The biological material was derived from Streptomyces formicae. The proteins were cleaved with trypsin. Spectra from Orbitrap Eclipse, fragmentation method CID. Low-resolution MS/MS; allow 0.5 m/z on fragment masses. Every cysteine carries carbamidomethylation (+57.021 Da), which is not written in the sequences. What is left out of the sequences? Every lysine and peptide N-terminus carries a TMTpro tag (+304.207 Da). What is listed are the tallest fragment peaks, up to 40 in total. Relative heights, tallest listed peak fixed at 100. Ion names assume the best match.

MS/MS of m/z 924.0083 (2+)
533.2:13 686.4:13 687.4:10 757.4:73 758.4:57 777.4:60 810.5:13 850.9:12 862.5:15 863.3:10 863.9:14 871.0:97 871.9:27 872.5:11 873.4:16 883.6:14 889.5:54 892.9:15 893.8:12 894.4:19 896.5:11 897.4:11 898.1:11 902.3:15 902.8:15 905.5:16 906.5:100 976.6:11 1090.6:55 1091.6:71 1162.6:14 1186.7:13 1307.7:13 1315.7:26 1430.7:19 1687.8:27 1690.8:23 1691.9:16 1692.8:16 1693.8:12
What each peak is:
mz,ion
686.4,y6+
757.4,y7+ +A
872.5,y8+ +D
533.2,b2+ +LD
862.5,b5+ +ESL
1090.6,b7+ +LD
1430.7,a11+
863.3,b5+ isotope
Rank 1: LDESLLDAPEALTR
Match probability: 90%
Modifications: only the fixed ones
Chemical formula: C74[13C]7H136N18[15N]2O28
Monoisotopic mass: 1846.0008 Da
Precursor mass error: +0.6 ppm
Explained intensity: 20%
Bond coverage: 5 of 13
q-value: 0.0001
Observed mass: 1846.002 Da